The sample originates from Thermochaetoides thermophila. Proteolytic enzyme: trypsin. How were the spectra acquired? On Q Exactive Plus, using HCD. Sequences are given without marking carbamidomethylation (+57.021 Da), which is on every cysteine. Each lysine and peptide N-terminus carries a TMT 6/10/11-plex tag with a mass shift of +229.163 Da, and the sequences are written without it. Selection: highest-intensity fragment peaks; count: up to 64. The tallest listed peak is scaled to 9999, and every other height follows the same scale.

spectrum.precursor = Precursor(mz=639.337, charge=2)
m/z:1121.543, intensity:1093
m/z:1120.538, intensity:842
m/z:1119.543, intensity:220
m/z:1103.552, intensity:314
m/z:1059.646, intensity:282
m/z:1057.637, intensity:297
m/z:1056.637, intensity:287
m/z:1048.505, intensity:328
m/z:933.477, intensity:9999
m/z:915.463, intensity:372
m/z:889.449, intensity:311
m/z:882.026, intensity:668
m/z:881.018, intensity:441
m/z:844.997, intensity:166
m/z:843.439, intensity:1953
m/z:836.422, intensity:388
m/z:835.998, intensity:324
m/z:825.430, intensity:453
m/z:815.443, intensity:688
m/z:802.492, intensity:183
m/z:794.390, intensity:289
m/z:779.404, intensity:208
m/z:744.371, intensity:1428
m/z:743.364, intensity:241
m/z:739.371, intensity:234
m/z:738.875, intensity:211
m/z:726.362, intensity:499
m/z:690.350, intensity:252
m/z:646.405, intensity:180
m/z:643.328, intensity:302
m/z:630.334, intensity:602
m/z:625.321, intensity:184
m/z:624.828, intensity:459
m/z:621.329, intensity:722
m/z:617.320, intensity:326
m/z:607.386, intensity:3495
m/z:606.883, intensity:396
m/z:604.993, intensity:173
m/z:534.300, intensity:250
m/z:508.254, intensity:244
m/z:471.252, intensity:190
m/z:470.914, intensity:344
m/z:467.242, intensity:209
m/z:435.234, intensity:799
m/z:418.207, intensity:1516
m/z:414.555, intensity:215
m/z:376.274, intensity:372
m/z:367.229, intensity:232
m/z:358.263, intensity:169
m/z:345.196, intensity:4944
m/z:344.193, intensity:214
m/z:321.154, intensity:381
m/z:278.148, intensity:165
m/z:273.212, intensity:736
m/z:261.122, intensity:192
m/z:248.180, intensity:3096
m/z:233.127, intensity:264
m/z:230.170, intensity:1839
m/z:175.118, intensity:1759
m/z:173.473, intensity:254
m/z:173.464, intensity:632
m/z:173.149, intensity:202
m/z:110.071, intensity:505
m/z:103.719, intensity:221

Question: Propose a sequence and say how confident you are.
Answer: DPGGSTVPYR
Confidence in the match: 99%

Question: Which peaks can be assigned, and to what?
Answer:
175.118  y1 +R
435.234  y3 +PY
534.300  y4 +V
779.404  y7 +GST
836.422  y8 +G
933.477  y9 +P
467.242  y9++
345.196  b1 +D
643.328  b5
744.371  b6 +T
843.439  b7 +V
1103.552  b9 +PY
321.154  y2-NH3
418.207  y3-NH3
915.463  y9-H2O
726.362  b6-H2O
825.430  b7-H2O
815.443  a7
630.334  p-H2O++
233.127  internal PY-CO
261.122  internal PY
230.170  cleaved tag

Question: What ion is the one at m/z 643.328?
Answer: The m/z 643.328 peak is b5, meaning the first 5 residues (DPGGS), charge 1+.

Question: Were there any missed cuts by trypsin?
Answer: Missed sites: 0.